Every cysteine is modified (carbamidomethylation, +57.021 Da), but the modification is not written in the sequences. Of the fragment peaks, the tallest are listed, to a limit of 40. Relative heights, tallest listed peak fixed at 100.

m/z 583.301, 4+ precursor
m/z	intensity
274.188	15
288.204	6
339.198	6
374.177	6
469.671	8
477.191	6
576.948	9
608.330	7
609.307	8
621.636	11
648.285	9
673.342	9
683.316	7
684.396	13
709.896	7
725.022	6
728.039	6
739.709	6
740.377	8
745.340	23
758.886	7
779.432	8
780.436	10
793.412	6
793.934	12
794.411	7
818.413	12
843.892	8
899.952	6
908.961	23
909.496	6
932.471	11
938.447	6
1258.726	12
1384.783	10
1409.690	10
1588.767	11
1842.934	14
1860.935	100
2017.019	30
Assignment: IAEGVPQLLIVLTAEPSGDDVR with a calcium ion in place of two protons (+37.947 Da); the site is not settled
Confidence in the match: 0.40
Ions assigned: 1860.935 is y17, 2017.019 is y19, 745.340 is y7, 274.188 is y2, 1842.934 is y17-H2O, 818.413 is y15 2+, 648.285 is y6

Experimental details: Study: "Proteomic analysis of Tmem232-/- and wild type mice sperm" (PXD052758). Sample organism: Mus musculus. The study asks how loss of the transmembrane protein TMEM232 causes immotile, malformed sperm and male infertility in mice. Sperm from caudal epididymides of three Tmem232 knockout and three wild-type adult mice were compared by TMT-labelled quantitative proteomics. Experimental condition: material: sperm from caudal epididymis; time: 8 weeks old; multiplexed genotypes: Tmem232 knockout and wild type. The proteins had been digested by trypsin. Spectrometer: timsTOF Pro. Processing: isotope clusters collapsed and converted to charge 1; other peaks left as measured.